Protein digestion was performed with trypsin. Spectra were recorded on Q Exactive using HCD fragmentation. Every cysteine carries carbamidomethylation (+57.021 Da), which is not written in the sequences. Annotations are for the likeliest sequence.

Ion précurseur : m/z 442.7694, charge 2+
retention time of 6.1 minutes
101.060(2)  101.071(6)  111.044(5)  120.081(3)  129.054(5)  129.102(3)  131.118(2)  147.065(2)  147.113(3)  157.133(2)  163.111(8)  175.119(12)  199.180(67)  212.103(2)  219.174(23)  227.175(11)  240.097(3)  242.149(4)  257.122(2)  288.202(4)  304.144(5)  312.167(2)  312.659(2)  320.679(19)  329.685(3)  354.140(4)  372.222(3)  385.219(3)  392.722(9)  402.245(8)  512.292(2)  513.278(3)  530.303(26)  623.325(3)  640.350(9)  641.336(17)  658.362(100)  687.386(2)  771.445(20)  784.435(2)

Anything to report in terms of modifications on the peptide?
No, there is none to report.

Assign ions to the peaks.
101.071 is Imm-Q; 175.119 is y1; 199.180 is a2; 227.175 is b2; 242.149 is int(IQ); 257.122 is int(QQ); 288.202 is y2; 329.685 is y5(2+); 385.219 is y3-NH3; 402.245 is y3; 512.292 is y4-H2O; 513.278 is y4-NH3; 530.303 is y4; 641.336 is y5-NH3; 658.362 is y5; 771.445 is y6

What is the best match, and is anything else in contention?
IIQQNLR - secure